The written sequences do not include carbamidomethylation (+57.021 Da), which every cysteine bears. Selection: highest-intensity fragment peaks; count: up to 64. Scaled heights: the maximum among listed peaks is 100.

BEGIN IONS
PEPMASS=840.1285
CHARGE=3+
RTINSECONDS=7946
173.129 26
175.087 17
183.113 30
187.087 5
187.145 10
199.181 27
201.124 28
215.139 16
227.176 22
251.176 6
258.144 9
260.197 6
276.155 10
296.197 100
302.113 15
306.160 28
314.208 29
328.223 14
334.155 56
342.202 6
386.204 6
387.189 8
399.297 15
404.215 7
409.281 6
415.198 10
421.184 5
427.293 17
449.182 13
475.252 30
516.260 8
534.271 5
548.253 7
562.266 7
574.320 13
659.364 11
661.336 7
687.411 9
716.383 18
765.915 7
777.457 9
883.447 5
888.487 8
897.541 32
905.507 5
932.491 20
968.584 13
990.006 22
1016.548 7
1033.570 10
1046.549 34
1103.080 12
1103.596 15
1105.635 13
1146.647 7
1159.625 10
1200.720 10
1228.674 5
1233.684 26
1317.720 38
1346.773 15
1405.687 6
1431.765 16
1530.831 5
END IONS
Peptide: VTLILDWFVNPDHAPIIVAQEK
Confidence in the match: 99%
Competing matches: none
Modifications: none | Chemical formula: C119H184N28O32 | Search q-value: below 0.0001 | Order taken from the database: V1-T2, W7-F8, P11-D12, P15-I16, E21-K22
Marked peaks:
173.129: a_2
183.113: b_2-H2O
187.145: int. TL-CO
199.181: int. LI-CO
201.124: b_2
215.139: int. TL
227.176: int. LI
258.144: y_2-H2O
276.155: y_2
296.197: b_3-H2O
302.113: int. DW
306.160: int. WF-CO
314.208: b_3
328.223: int. TLI
334.155: int. WF
342.202: int. ILD
386.204: y_3-H2O
387.189: y_3-NH3
399.297: a_4
404.215: y_3
409.281: b_4-H2O
415.198: int. LDW
421.184: int. PDHA
427.293: b_4
449.182: int. DWF
475.252: y_4
548.253: int. DWFV
562.266: int. LDWF
574.320: y_5
659.364: y_12++
687.411: y_6
716.383: y_13++
765.915: y_14++
897.541: y_8
932.491: y_16++
968.584: y_9
990.006: y_17++
1046.549: y_18++
1103.080: y_19++
1105.635: y_10
1159.625: y_20++
1317.720: y_12
1431.765: y_13
1530.831: y_14

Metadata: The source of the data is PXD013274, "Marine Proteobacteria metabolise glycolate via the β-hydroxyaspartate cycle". Species: Paracoccus denitrificans PD1222. The sample: strain: PD1222; material: cells; time: mid-exponential phase; extract: SDS lysate, tryptic peptides (SP3). Digest: trypsin. The spectra were recorded on Q Exactive.